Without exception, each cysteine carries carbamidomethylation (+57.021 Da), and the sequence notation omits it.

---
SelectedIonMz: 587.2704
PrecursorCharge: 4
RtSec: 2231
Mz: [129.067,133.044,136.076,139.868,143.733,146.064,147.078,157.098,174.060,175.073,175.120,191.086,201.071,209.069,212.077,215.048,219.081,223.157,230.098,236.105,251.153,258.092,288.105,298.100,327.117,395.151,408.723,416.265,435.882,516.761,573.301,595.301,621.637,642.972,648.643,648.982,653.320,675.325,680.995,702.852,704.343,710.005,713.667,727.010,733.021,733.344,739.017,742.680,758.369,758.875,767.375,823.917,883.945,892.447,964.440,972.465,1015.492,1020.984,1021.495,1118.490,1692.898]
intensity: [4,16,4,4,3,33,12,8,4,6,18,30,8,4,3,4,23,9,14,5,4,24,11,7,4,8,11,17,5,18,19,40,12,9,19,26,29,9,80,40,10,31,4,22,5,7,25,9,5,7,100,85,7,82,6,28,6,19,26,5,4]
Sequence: MSSPCHIEVCLSEREDAVAR
Reliability: 99%
Modifications: only the fixed ones
Molecular formula: C94H156N30O34S3
Monoisotopic mass: 2345.0562 Da
Precursor mass error: -1.6 ppm
Intensity explained: 83%
Bond coverage: 14 of 19
From protein: Large ribosomal subunit protein uL22 (LOC113503318, A0A7E5WJV7)
Taxon: Trichoplusia ni
Measured neutral mass: 2345.052 Da
Labelled peaks: 175.120 [y1], 416.265 [y4], 408.723 [y7(2+)], 516.761 [y9(2+)], 573.301 [y10(2+)], 653.320 [y11(2+)], 435.882 [y11(3+)], 702.852 [y12(2+)], 767.375 [y13(2+)], 823.917 [y14(2+)], 892.447 [y15(2+)], 595.301 [y15(3+)], 972.465 [y16(2+)], 648.643 [y16(3+)], 1020.984 [y17(2+)], 680.995 [y17(3+)], 710.005 [y18(3+)], 739.017 [y19(3+)], 219.081 [b2], 1015.492 [y9-NH3], 758.369 [y13-H2O(2+)], 201.071 [b2-H2O], 288.105 [b3-H2O], 191.086 [a2], 147.078 [int(SS-CO)], 175.073 [int(SS)], 223.157 [int(HI-CO)], 230.098 [int(PC-CO)], 251.153 [int(HI)], 258.092 [int(PC)], 298.100 [int(CH)], 395.151 [int(PCH)], 133.044 [Imm-C(cam)], 648.982 [y16(3+) 13C], 758.875 [y13-H2O(2+) 13C], 1021.495 [y17(2+) 13C]

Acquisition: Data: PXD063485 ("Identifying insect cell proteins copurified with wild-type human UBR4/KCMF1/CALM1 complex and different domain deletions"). Species sampled: Trichoplusia ni. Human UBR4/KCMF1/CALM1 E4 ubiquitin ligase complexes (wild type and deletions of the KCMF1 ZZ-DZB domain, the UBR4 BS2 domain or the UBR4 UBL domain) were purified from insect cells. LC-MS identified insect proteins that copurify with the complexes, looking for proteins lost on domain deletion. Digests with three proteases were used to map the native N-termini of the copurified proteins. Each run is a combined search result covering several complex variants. Conditions of this sample: strain: High Five cells; material: purified recombinant human UBR4/KCMF1/CALM1 complex with copurified insect proteins; extract: HisTrap affinity and size-exclusion purification. Proteins were cut into peptides with trypsin. MS instrument: Orbitrap Exploris 480 | fragmentation: HCD.